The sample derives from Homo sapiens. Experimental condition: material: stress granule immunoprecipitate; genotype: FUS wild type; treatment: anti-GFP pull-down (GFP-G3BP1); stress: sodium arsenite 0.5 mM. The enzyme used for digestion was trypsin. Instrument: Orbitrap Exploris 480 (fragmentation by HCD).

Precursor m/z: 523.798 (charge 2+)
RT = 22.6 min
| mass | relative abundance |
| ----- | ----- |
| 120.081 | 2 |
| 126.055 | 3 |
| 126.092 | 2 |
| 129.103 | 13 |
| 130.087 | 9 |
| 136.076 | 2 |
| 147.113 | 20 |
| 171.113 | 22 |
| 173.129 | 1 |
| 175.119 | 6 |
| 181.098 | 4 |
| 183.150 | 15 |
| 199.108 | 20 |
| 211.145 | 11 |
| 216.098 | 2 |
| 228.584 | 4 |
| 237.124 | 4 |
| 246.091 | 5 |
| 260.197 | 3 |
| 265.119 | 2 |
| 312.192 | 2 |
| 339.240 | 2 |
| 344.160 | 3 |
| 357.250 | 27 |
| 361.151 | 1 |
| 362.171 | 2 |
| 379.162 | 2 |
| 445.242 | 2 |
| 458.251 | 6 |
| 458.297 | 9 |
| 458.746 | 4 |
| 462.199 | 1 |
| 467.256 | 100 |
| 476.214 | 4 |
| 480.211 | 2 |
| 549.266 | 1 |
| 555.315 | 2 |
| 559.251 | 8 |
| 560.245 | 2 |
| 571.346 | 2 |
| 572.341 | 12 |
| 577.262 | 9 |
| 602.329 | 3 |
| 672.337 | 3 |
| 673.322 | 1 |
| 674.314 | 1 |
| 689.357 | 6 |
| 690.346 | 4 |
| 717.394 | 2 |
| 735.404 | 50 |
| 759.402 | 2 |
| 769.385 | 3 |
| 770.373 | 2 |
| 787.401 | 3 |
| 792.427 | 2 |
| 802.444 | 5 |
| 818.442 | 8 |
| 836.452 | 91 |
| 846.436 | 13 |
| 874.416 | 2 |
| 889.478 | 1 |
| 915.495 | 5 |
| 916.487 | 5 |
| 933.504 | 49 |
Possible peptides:
  IPTYNTPLK (99%)
Chemical formula: C49H79N11O14
Calculated mass: 1045.5808 Da
Backbone bonds with an ion: 8 of 8
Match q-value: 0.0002
Taxon: Homo sapiens
Neutral mass: 1045.581 Da
Order taken from the database: none
Assigned peaks:
* 129.10 = y_1-H2O
* 130.09 = y_1-NH3
* 136.08 = imm(Y)
* 147.11 = y_1
* 171.11 = internal-PT-CO
* 181.10 = internal-PT-H2O
* 183.15 = a_2
* 199.11 = internal-PT
* 211.15 = b_2
* 216.10 = internal-NT
* 237.12 = internal-TY-CO
* 260.20 = y_2
* 265.12 = internal-TY
* 312.19 = b_3
* 339.24 = y_3-H2O
* 344.16 = internal-PTY-H2O
* 357.25 = y_3
* 361.15 = internal-TYN-H2O
* 362.17 = internal-PTY
* 379.16 = internal-TYN
* 458.25 = y_8-H2O²⁺
* 458.30 = y_4
* 458.75 = y_8-NH3²⁺
* 467.26 = y_8²⁺
* 476.21 = internal-PTYN
* 480.21 = internal-TYNT
* 555.32 = y_5-NH3
* 572.34 = y_5
* 577.26 = internal-PTYNT
* 672.34 = b_6-H2O
* 673.32 = b_6-NH3
* 674.31 = internal-PTYNTP
* 690.35 = b_6
* 717.39 = y_6-H2O
* 735.40 = y_6
* 759.40 = a_7
* 769.39 = b_7-H2O
* 770.37 = b_7-NH3
* 787.40 = b_7
* 818.44 = y_7-H2O
* 836.45 = y_7
* 915.50 = y_8-H2O
* 916.49 = y_8-NH3
* 933.50 = y_8